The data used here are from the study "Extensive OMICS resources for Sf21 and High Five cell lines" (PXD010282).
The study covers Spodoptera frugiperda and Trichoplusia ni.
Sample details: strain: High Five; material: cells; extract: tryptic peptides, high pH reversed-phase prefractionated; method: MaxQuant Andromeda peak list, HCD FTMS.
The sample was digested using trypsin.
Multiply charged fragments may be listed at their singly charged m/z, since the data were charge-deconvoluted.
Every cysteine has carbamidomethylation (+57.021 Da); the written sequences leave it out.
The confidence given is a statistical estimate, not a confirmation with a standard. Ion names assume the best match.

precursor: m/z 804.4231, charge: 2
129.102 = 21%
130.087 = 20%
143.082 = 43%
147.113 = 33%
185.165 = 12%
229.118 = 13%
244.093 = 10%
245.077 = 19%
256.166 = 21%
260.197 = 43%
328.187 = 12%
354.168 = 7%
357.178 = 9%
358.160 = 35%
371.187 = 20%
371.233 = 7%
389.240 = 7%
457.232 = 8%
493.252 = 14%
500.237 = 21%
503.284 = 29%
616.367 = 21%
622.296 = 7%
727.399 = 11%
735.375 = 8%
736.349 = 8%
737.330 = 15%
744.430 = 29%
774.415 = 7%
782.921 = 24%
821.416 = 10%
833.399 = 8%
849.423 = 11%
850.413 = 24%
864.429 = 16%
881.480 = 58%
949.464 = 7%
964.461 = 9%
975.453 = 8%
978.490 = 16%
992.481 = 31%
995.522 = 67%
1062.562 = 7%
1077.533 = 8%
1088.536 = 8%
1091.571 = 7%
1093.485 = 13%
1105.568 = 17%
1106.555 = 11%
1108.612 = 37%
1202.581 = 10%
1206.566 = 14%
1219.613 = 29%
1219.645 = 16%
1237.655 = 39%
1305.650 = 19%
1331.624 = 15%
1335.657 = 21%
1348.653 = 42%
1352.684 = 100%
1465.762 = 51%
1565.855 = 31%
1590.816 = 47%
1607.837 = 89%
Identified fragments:
129.102	y1-H2O
130.087	y1-NH3
143.082	b1
147.113	y1
229.118	int. ID
244.093	int. NE
245.077	int. DE
256.166	b2
260.197	y2
357.178	int. ELN
358.160	int. IDE
371.233	y3-H2O
389.240	y3
493.252	int. LNHQ
500.237	b4
503.284	y4
616.367	y5
727.399	y6-NH3
744.430	y6
864.429	b7
881.480	y7
975.453	b8-NH3
978.490	y8-NH3
992.481	b8
995.522	y8
1088.536	b9-NH3
1105.568	b9
1108.612	y9
1202.581	b10-NH3
1219.613	b10
1219.645	y10-H2O
1237.655	y10
1331.624	b11-NH3
1335.657	y11-NH3
1348.653	b11
1352.684	y11
1465.762	y12
1607.837	prec
Candidate: (+43.01)-VIDELNHQINELK [80%]